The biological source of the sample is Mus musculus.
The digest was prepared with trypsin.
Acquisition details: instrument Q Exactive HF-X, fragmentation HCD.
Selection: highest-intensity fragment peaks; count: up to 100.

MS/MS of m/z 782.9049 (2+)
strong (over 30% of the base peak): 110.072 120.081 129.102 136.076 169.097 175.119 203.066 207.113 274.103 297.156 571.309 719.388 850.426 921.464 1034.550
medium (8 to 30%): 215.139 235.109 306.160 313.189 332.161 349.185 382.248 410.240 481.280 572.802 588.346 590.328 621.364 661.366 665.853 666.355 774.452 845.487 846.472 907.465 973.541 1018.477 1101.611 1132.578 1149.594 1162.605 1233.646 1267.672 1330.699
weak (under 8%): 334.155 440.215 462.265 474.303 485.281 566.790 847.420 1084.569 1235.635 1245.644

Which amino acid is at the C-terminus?
R, arginine.

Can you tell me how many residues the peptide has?
It has 14 residues.

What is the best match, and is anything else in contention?
AYPAQLAMMNSIVR
Confidence: secure

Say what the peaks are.
m/z 175.119: y1
m/z 474.303: y4
m/z 588.346: y5
m/z 719.388: y6
m/z 850.426: y7
m/z 921.464: y8
m/z 1034.550: y9
m/z 1162.605: y10
m/z 1233.646: y11
m/z 1330.699: y12
m/z 665.853: y12(2+)
m/z 235.109: b2
m/z 332.161: b3
m/z 572.802: y10-H2O(2+)
m/z 207.113: a2
m/z 169.097: internal PA
m/z 297.156: internal PAQ
m/z 313.189: internal AQL
m/z 410.240: internal PAQL
m/z 481.280: internal PAQLA
m/z 136.076: Y immonium
m/z 666.355: y12(2+)+i

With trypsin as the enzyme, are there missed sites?
None present.